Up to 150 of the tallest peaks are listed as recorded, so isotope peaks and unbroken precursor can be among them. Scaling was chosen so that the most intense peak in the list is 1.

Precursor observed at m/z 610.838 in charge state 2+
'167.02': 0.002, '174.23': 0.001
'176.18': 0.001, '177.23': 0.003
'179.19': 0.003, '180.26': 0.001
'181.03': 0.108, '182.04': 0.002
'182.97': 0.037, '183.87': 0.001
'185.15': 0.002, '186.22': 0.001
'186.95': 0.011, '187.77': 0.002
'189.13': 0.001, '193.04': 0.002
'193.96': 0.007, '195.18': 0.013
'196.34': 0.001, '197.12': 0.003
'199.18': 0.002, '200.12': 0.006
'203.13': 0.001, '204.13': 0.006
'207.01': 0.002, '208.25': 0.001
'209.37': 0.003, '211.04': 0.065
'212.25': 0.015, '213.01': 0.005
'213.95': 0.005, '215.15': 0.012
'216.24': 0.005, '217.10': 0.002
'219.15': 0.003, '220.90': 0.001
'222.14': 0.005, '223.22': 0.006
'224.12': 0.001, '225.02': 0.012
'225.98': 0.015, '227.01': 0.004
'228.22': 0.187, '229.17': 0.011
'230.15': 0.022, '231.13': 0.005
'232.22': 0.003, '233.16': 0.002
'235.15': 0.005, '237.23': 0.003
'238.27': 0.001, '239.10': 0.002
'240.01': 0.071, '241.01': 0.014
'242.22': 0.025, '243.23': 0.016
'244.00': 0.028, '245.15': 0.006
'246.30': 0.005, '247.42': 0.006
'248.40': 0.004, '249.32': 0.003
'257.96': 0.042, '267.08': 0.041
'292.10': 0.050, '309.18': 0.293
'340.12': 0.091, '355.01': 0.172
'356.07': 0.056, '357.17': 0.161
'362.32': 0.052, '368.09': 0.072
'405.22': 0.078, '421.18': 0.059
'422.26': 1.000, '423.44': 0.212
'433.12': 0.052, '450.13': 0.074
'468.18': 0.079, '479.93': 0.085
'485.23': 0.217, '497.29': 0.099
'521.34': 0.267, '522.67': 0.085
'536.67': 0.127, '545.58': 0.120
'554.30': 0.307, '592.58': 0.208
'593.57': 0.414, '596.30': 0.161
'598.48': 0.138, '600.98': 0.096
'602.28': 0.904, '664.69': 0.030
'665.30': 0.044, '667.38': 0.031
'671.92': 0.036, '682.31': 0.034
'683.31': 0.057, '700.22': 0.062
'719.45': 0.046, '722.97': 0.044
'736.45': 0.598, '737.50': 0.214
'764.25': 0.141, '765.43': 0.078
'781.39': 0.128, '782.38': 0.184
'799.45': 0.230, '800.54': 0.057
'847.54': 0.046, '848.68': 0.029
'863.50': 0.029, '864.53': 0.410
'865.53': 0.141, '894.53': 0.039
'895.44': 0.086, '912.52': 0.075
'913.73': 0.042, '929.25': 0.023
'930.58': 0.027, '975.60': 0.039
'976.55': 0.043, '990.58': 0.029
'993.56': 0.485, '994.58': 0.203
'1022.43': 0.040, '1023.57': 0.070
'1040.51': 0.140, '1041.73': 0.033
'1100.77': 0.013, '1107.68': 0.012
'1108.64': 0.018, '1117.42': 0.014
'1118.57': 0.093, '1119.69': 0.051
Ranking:
1) LNEQQSVLQR[Label:13C(6)], probability 99%
Modifications: a heavy SILAC label on R10 | Formula: C44[13C]6H87N17O18 | Monoisotopic mass: 1219.6616 Da | Explained intensity: 71%
Ions assigned:
  181.03 y(1)
  309.18 y(2)
  422.26 y(3)
  521.34 y(4)
  736.45 y(6)
  864.53 y(7)
  993.56 y(8)
  497.29 y(8)^2
  554.30 y(9)^2
  228.22 b(2)
  357.17 b(3)
  485.23 b(4)
  700.22 b(6)
  799.45 b(7)
  912.52 b(8)
  1040.51 b(9)
  292.10 y(2)-NH3
  405.22 y(3)-NH3
  719.45 y(6)-NH3
  847.54 y(7)-NH3
  975.60 y(8)-H2O
  976.55 y(8)-NH3
  211.04 b(2)-NH3
  340.12 b(3)-NH3
  468.18 b(4)-NH3
  596.30 b(5)-NH3
  682.31 b(6)-H2O
  683.31 b(6)-NH3
  781.39 b(7)-H2O
  782.38 b(7)-NH3
  894.53 b(8)-H2O
  895.44 b(8)-NH3
  1022.43 b(9)-H2O
  1023.57 b(9)-NH3
  602.28 prec-H2O^2
  423.44 y(3)+i
  737.50 y(6)+i
  800.54 b(7)+i
  848.68 y(7)-NH3+i
  865.53 y(7)+i
  994.58 y(8)+i

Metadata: The sample was obtained from Homo sapiens. Protease used: trypsin. MS used: LTQ Orbitrap Elite. MS2 resolution: low (0.5 m/z tolerance).